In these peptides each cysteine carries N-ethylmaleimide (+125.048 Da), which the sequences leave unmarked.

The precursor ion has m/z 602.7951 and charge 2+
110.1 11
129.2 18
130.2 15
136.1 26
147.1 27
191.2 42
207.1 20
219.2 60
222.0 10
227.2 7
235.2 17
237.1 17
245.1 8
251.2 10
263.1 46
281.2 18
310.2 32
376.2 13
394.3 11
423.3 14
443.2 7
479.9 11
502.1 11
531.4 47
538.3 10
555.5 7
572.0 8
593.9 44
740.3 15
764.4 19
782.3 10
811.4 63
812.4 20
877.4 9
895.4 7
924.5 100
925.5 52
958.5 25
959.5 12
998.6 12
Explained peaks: 147.1 (y1 +K), 310.2 (y2 +Y), 423.3 (y3 +L), 538.3 (y4 +D), 740.3 (y6 +SD), 811.4 (y7 +A), 924.5 (y8 +L), 531.4 (y9²⁺ +H), 281.2 (b2 +(ac)-TH), 394.3 (b3 +L), 782.3 (b7), 895.4 (b8 +L), 129.2 (y1-H2O), 263.1 (b2-H2O), 376.2 (b3-H2O), 764.4 (b7-H2O), 877.4 (b8-H2O), 593.9 (precursor-H2O²⁺), 110.1 (Imm-H), 136.1 (Imm-Y), 812.4 (y7 13C), 925.5 (y8 13C)
Sequence: (ac)-THLASDDLYK (probable)
PTMs: acetylation on the N-terminus
Formula: C53H81N13O19
Calculated mass: 1203.5772 Da
Share of listed intensity explained: 67%
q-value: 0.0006

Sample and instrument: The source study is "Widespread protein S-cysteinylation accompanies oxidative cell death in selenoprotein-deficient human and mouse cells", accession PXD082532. The study covers Homo sapiens and Mus musculus. The sample: extract: in-gel tryptic digest. Protein digestion was performed with trypsin. Precursors were fragmented using HCD; instrument: Orbitrap Fusion Lumos. Fragments were measured at unit resolution, so match them within 0.5 m/z.